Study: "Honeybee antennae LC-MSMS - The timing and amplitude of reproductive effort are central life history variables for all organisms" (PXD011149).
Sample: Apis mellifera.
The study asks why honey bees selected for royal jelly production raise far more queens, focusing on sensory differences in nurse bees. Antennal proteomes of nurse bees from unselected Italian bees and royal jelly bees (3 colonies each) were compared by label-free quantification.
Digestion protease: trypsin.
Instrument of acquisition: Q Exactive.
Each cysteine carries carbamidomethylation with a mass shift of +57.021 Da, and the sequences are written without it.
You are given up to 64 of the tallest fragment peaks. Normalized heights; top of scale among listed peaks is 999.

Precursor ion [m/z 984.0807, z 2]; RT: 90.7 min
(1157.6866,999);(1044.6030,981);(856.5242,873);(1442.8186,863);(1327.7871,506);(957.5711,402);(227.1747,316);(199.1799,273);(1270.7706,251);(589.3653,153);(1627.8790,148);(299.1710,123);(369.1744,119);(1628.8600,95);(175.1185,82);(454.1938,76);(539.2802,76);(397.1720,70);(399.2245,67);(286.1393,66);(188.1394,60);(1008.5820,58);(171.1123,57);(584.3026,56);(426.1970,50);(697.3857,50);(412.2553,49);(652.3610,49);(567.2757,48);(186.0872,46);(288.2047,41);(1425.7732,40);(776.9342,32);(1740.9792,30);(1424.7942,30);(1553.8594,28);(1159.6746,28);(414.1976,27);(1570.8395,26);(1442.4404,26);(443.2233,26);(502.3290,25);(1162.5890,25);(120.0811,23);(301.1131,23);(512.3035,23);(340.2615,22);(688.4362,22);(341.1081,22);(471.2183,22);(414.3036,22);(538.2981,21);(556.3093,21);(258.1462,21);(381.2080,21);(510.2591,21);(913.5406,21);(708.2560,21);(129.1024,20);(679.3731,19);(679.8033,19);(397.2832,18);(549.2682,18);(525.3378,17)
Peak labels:
mz,ion
175.1185,y1+
288.2047,y2+
502.3290,y4+
589.3653,y5+
688.4362,y6+
856.5242,y8+
957.5711,y9+
1044.6030,y10+
1157.6866,y11+
1270.7706,y12+
1327.7871,y13+
1442.8186,y14+
1740.9792,y17+
227.1747,b2+
340.2615,b3+
397.2832,b4+
525.3378,b5+
697.3857,b7+
1553.8594,y15-NH3+
776.9342,y15-H2O++
679.3731,b7-H2O+
199.1799,a2+
171.1123,IG internal
186.0872,GQ internal
258.1462,AVS internal
286.1393,N[Deamidated]GI internal
299.1710,IGQ internal
301.1131,GQN[Deamidated] internal
399.2245,N[Deamidated]GIL internal
412.2553,IIGQ internal
414.1976,IGQN[Deamidated] internal
Proposed sequence: LIIGQN[Deamidated]GILSTPAVSTIIR [very high]
Theoretical neutral mass: 1966.1463 Da | Precursor mass error: +0.3 ppm | Intensity explained: 82% | Cleavages seen: 15 of 18 | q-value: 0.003 | Taxon: Apis mellifera | Measured neutral mass: 1966.147 Da | Order taken from the database: P12-A13, T16-I17